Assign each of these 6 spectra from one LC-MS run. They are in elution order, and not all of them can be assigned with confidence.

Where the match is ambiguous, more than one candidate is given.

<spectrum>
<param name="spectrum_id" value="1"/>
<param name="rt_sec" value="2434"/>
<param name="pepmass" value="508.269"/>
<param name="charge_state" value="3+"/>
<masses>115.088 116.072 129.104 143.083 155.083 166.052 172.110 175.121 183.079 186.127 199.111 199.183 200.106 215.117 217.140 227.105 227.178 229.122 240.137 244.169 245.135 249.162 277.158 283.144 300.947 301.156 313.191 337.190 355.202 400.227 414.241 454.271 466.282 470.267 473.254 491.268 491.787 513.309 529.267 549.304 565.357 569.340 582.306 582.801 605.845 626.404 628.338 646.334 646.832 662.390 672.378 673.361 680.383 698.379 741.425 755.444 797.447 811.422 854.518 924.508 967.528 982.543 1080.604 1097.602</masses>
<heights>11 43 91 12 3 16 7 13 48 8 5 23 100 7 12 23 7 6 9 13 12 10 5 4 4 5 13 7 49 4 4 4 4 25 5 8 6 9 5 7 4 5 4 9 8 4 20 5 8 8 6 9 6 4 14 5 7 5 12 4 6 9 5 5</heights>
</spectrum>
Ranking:
1. AAAQQELMDVYKR | 90%
Chemical formula: C65H107N19O21S; Species: Carnobacterium maltaromaticum
Ion assignments: 115.088 [a2], 143.083 [b2], 175.121 [y1], 186.127 [a3], 466.282 [y3], 565.357 [y4], 582.306 [y9-H2O^2], 582.801 [y9-NH3^2], 646.334 [y10-H2O^2], 646.832 [y10-NH3^2], 680.383 [y5], 811.422 [y6], 924.508 [y7]
Probably co-isolated: AQIIDGKVEVPEKP [z=3] - 116.072 [y1], 200.106 [b2], 244.169 [y2], 313.191 [b3], 470.267 [y4], 569.340 [y5], 698.379 [y6], 797.447 [y7], 1097.602 [y10]

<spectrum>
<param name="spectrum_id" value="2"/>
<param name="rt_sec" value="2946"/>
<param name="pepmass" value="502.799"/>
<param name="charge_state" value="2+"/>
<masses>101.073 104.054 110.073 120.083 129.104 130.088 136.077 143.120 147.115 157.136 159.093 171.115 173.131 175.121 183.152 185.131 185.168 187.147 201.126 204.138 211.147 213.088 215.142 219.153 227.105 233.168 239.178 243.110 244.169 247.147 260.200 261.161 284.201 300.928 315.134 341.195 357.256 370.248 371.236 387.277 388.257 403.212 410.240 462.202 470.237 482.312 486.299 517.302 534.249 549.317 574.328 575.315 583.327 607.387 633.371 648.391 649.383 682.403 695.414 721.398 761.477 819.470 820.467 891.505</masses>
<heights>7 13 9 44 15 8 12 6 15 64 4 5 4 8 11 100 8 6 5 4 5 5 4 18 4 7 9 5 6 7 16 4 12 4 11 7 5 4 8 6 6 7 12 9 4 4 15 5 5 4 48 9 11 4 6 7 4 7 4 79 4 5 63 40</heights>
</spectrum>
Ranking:
1. IAVFGEQLK | 99%
Chemical formula: C47H77N11O13; Species: Carnobacterium maltaromaticum
Ion assignments: 101.073 [immonium Q], 120.083 [immonium F], 129.104 [y1-H2O], 130.088 [y1-NH3], 143.120 [int(AV-CO)], 147.115 [y1], 157.136 [a2], 171.115 [int(AV)], 185.131 [b2], 219.153 [int(VF-CO)], 247.147 [int(VF)], 260.200 [y2], 284.201 [b3], 315.134 [int(GEQ)], 370.248 [y3-H2O], 371.236 [y3-NH3], 388.257 [y3], 462.202 [int(FGEQ)], 517.302 [y4], 574.328 [y5], 721.398 [y6], 820.467 [y7], 891.505 [y8]

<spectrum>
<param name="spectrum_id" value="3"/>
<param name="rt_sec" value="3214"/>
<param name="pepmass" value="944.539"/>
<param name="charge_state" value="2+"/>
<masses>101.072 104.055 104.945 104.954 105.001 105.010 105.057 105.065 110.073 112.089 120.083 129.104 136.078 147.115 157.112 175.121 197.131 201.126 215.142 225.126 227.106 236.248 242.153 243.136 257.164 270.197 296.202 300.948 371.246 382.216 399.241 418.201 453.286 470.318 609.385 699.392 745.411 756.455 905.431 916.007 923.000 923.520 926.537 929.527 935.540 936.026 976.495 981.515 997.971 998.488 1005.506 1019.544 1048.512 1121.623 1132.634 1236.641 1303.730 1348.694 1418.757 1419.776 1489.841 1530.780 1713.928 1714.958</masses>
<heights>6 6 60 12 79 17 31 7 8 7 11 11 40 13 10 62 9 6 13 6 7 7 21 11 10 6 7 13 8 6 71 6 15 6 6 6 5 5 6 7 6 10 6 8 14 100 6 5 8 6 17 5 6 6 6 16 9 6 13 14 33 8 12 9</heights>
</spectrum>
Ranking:
1. RLEPIFGIQNYSPVVR | 90%
Chemical formula: C87H138N24O23; Species: Carnobacterium maltaromaticum
Ion assignments: 101.072 [immonium Q], 112.089 [immonium R-NH3], 120.083 [immonium F], 136.078 [immonium Y], 157.112 [y1-H2O], 175.121 [y1], 197.131 [int(PV)], 215.142 [int(LE-CO)], 225.126 [int(LE-H2O)], 227.106 [int(EP)], 242.153 [int(IQ)], 243.136 [int(LE)], 257.164 [y2-NH3], 270.197 [b2], 296.202 [int(PVV)], 371.246 [a3], 382.216 [b3-NH3], 399.241 [b3], 453.286 [y4-NH3], 470.318 [y4], 609.385 [b5], 745.411 [y13^2], 756.455 [b6], 926.537 [b8], 935.540 [p-H2O^2], 936.026 [p-NH3^2], 1132.634 [y10], 1418.757 [b12], 1489.841 [y13], 1713.928 [b15], 1714.958 [y15-NH3]

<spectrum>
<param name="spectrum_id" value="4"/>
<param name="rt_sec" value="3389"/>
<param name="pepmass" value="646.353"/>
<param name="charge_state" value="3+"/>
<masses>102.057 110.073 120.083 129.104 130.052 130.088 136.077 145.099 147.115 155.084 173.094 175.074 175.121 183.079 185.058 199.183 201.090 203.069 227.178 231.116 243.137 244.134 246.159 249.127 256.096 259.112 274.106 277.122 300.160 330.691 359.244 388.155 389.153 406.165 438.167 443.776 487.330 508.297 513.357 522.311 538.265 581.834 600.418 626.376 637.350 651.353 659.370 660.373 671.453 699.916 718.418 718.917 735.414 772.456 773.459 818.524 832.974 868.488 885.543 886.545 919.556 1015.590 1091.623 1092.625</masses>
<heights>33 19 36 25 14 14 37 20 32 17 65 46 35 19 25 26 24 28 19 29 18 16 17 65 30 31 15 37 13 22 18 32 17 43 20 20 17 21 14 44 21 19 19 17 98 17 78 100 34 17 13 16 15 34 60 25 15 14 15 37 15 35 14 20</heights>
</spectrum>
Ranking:
1. DSADLILLDDKFTTIEK | 90%
Chemical formula: C86H141N19O31; Species: Carnobacterium maltaromaticum
Ion assignments: 120.083 [immonium F], 129.104 [y1-H2O], 130.088 [y1-NH3], 147.115 [y1], 175.074 [a2], 185.058 [b2-H2O], 203.069 [b2], 256.096 [b3-H2O], 274.106 [b3], 718.418 [y12^2], 718.917 [y12^2 iso1]

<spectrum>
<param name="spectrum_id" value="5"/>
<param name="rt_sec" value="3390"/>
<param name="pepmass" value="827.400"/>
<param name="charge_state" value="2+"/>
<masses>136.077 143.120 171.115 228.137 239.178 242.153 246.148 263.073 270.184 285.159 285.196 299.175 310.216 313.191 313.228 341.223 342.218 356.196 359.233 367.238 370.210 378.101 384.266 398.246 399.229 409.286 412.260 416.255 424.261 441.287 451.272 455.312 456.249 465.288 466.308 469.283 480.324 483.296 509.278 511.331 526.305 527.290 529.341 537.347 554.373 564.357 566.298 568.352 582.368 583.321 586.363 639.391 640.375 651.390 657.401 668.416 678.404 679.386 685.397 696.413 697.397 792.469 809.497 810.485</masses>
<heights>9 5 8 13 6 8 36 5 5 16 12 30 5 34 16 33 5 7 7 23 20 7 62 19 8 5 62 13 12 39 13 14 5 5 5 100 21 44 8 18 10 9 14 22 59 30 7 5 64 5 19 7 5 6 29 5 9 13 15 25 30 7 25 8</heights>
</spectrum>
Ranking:
1. DM[Oxidation]DYDSLLPALEAGK | 60%
Ion assignments: 136.077 [immonium Y], 263.073 [b2], 378.101 [b3], 685.397 [y7]

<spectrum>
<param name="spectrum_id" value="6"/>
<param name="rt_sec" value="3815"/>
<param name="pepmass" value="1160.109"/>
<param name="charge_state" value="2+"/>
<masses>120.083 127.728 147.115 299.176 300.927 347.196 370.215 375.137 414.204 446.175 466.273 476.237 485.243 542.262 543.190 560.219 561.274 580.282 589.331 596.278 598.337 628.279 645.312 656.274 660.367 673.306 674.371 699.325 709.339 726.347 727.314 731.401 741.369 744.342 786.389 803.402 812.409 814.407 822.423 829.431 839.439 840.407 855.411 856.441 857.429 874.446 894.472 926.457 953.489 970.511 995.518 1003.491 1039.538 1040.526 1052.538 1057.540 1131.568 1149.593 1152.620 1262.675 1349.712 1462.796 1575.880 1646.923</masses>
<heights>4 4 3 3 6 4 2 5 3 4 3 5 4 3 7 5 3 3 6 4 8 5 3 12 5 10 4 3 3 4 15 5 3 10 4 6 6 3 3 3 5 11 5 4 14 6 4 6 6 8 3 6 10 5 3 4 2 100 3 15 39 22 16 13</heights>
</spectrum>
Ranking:
1. MGADANLALLSIPGTYAALEAEK | 90%
Chemical formula: C102H167N25O34S; Species: Carnobacterium maltaromaticum
Ion assignments: 147.115 [y1], 299.176 [int(ANL)], 347.196 [y3], 370.215 [int(ANLA)], 375.137 [b4], 414.204 [int(DANL)], 446.175 [b5], 476.237 [y4], 543.190 [b6-NH3], 560.219 [b6], 561.274 [int(PGTYAA)], 589.331 [y5], 645.312 [a7], 656.274 [b7-NH3], 660.367 [y6], 673.306 [b7], 727.314 [b8-NH3], 731.401 [y7], 744.342 [b8], 829.431 [a9], 840.407 [b9-NH3], 857.429 [b9], 894.472 [y8], 953.489 [b10-NH3], 970.511 [b10], 995.518 [y9], 1039.538 [b11-H2O], 1040.526 [b11-NH3], 1052.538 [y10], 1057.540 [b11], 1149.593 [y11], 1152.620 [b12-H2O], 1262.675 [y12], 1349.712 [y13], 1462.796 [y14], 1575.880 [y15], 1646.923 [y16]

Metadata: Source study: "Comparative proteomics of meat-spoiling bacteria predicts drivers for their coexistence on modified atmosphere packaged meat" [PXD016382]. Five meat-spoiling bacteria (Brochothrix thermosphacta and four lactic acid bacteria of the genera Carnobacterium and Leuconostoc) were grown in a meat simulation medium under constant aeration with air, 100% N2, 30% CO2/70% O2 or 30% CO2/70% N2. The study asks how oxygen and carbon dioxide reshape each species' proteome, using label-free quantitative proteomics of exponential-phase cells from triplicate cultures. The sample: material: bacterial cells; medium: meat simulation medium; time: exponential growth phase. Protease for the digest: trypsin. Recorded with HCD fragmentation (instrument: Q Exactive HF-X).